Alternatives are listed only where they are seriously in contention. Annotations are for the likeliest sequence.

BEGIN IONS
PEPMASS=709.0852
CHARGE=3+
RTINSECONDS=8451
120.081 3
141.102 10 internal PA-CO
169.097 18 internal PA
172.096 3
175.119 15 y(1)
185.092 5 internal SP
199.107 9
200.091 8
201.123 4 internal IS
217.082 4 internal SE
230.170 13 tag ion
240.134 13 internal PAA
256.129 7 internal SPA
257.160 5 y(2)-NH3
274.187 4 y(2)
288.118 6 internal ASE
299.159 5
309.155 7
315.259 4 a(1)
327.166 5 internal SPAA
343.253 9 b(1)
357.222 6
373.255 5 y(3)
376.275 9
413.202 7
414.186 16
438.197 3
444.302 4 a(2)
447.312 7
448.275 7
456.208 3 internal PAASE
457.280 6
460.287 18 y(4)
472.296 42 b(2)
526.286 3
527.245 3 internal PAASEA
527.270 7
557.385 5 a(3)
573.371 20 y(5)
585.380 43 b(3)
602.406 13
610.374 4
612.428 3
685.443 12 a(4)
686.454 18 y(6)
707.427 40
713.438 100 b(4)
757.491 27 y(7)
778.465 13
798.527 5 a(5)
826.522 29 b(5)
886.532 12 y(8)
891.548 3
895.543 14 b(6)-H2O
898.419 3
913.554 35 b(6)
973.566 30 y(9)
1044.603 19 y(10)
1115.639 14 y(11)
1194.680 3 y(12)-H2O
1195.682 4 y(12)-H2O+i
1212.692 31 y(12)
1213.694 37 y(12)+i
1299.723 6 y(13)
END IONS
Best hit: [+229.1629]-LELQISPAASEALLSVVR [99%]
Modifications: a TMT 6/10/11-plex tag on the N-terminus
Formula: C92[13C]4H166N23[15N]O29
Theoretical neutral mass: 2124.2357 Da
Precursor mass error: -0.9 ppm
Explained intensity: 78%
Bond coverage: 17 of 17
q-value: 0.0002
Measured neutral mass: 2124.234 Da

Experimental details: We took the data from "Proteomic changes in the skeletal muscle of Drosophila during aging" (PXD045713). Species of origin: Drosophila melanogaster. The sample: run type: fraction series; strain: w1118; material: thorax (skeletal muscle), male; mixed conditions: age 1 week and 8 weeks; fraction: 1. Protease used: trypsin. Spectra from Orbitrap Fusion, fragmentation method HCD.